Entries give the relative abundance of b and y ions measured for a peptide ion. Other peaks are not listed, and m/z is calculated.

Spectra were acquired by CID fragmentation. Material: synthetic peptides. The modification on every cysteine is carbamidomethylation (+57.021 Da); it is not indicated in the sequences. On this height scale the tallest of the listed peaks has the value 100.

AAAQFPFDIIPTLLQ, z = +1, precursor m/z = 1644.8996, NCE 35
474.292:2% y4
489.246:1% b5
571.345:17% y5
586.298:10% b6
684.429:18% y6
733.367:8% b7
797.513:3% y7
848.394:7% b8
912.540:2% y8
961.478:27% b9
1059.609:3% y9
1074.562:100% b10
1156.661:35% y10
1171.615:3% b11
1272.662:11% b12
1303.730:10% y11
1385.746:20% b13
1431.788:3% y12
1498.830:19% b14
1502.825:7% y13
1573.862:2% y14

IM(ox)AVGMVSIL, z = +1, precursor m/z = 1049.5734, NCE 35
332.164:1% b3
332.218:1% y3
431.232:4% b4
431.286:4% y4
488.254:5% b5
562.327:1% y5
619.294:16% b6
619.348:16% y6
718.363:52% b7
718.417:52% y7
789.454:7% y8
805.395:19% b8
918.479:100% b9
936.489:1% y9

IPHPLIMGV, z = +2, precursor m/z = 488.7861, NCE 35
175.108:31% y2
211.144:3% b2
223.132:1% b4^2+
279.674:1% b5^2+
306.148:48% y3
336.216:1% b6^2+
348.203:12% b3
401.736:90% b7^2+
419.232:12% y4
430.247:100% b8^2+
432.244:16% y8^2+
445.256:21% b4
532.316:1% y5
558.340:23% b5
629.369:11% y6
671.424:82% b6
766.428:2% y7
802.464:88% b7
859.486:43% b8
863.481:8% y8

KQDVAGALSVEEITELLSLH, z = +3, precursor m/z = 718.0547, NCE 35
236.132:1% b4^2+
257.161:1% b2
269.161:2% y2
300.161:1% b6^2+
335.680:1% b7^2+
356.193:45% y3
356.205:45% y6^2+
372.188:1% b3
392.222:1% b8^2+
406.729:1% y7^2+
435.738:1% b9^2+
463.271:1% y8^2+
469.277:13% y4
471.256:3% b4
485.272:1% b10^2+
542.293:1% b5
549.793:2% b11^2+
582.361:7% y5
592.314:1% y10^2+
599.315:1% b6
614.314:5% b12^2+
641.848:1% y11^2+
670.352:7% b7
670.856:7% b13^2+
685.364:1% y12^2+
711.404:3% y6
721.380:1% b14^2+
741.906:1% y13^2+
783.436:3% b8
785.902:12% b15^2+
805.935:2% y15^2+
812.451:9% y7
841.454:2% y16^2+
842.444:38% b16^2+
870.468:2% b9
890.988:9% y17^2+
898.986:100% b17^2+
925.535:3% y8
942.502:8% b18^2+
969.536:1% b10
999.044:2% b19^2+
1012.531:1% y19^2+
1054.578:2% y9
1098.579:1% b11
1183.620:3% y10
1227.622:1% b12
1282.689:1% y11
1340.706:1% b13
1369.721:1% y12
1441.753:1% b14
1482.805:1% y13
1681.901:1% y16
1780.969:1% y17

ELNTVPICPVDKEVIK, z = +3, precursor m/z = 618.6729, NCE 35
180.136:1% y3^2+
243.134:1% b2
260.197:1% y2
308.705:1% y5^2+
357.177:1% b3
359.265:1% y3
366.219:1% y6^2+
415.753:1% y7^2+
458.225:1% b4
464.279:1% y8^2+
488.308:1% y4
544.294:1% y9^2+
557.293:3% b5
649.363:100% y11^2+
654.346:1% b6
698.897:10% y12^2+
731.430:1% y6
749.421:5% y13^2+
767.430:1% b7
797.911:1% b14^2+
806.442:12% y14^2+
830.498:1% y7
862.984:1% y15^2+
927.460:1% b8
927.551:1% y8
1024.513:1% b9
1087.582:1% y9
1123.582:1% b10
1200.666:1% y10
1238.609:1% b11
1297.718:1% y11

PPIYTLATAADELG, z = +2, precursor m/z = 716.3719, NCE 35
308.197:7% b3
318.166:4% y3
433.193:14% y4
471.260:11% b4
504.230:15% y5
572.308:60% b5
575.267:33% y6
676.315:48% y7
685.392:90% b6
747.352:17% y8
756.429:53% b7
857.477:44% b8
860.436:10% y9
928.514:31% b9
961.484:5% y10
999.551:47% b10
1114.578:12% b11
1124.547:17% y11
1243.620:100% b12

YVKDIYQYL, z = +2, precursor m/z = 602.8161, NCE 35
263.139:10% b2
295.165:48% y2
310.176:1% b5^2+
391.234:4% b3
423.224:9% y3
455.737:7% b7^2+
506.261:4% b4
521.284:1% y8^2+
537.269:100% b8^2+
586.287:28% y4
619.345:29% b5
699.371:2% y5
782.408:20% b6
814.398:4% y6
910.467:80% b7
942.493:36% y7
1041.562:1% y8
1073.530:9% b8

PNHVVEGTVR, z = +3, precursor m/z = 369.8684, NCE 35
175.085:23% b3^2+
175.119:23% y1
188.121:2% y3^2+
212.103:3% b2
216.632:4% y4^2+
224.619:17% b4^2+
274.153:74% b5^2+
274.187:74% y2
281.153:3% y5^2+
330.687:29% y6^2+
338.674:61% b6^2+
349.162:35% b3
375.235:7% y3
380.222:2% y7^2+
432.257:74% y4
448.230:51% b4
448.751:24% y8^2+
505.773:17% y9^2+
547.299:15% b5
561.299:100% y5
660.367:9% y6
676.341:2% b6
733.363:1% b7
759.436:1% y7
834.410:1% b8

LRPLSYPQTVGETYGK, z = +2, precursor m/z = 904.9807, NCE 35
270.192:11% b2
367.198:22% y3
367.245:22% b3
468.245:33% y4
478.272:1% b8^2+
480.329:7% b4
528.795:4% b9^2+
540.272:2% y10^2+
567.361:12% b5
578.330:5% b10^2+
597.288:7% y5
606.840:3% b11^2+
621.804:1% y11^2+
654.309:79% y6
665.320:1% y12^2+
671.362:3% b12^2+
721.862:7% y13^2+
721.886:7% b13^2+
730.425:81% b6
753.378:27% y7
770.388:10% y14^2+
803.417:5% b14^2+
827.477:4% b7
831.928:9% b15^2+
848.439:11% y15^2+
854.425:21% y8
955.536:27% b8
982.484:3% y9
1056.584:23% b9
1079.537:86% y10
1155.652:100% b10
1212.674:15% b11
1242.600:18% y11
1329.632:15% y12
1341.716:67% b12
1442.716:27% y13
1442.764:27% b13
1539.769:53% y14
1605.827:33% b14
1662.849:12% b15

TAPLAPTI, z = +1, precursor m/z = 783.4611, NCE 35
233.150:1% y2
270.145:1% b3
330.202:30% y3
383.229:3% b4
401.239:8% y4
454.266:49% b5
514.324:1% y5
551.319:2% b6
611.376:100% y6
652.366:5% b7
682.413:1% y7

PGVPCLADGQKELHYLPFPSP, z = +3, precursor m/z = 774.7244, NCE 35
254.150:2% b3
300.155:8% y3
351.203:1% b4
447.224:1% y4
479.245:1% y8^2+
511.233:1% b5
535.787:1% y9^2+
544.277:6% y5
562.282:1% b11^2+
600.308:1% y10^2+
624.317:2% b6
657.361:3% y6
664.356:2% y11^2+
683.345:3% b13^2+
695.354:5% b7
751.875:5% b14^2+
810.381:4% b8
814.409:1% y14^2+
820.424:1% y7
833.406:4% b15^2+
849.928:1% y15^2+
867.403:1% b9
889.948:27% b16^2+
906.470:2% y16^2+
938.475:3% b17^2+
957.483:1% y8
986.485:1% y17^2+
995.461:1% b10
1012.009:100% b18^2+
1060.535:4% b19^2+
1070.567:1% y9
1084.546:2% y19^2+
1104.051:41% b20^2+
1113.057:1% y20^2+
1123.556:2% b11
1252.599:1% b12
1327.704:1% y11
1365.683:1% b13
1512.785:1% y13
1665.805:1% b15
1778.889:1% b16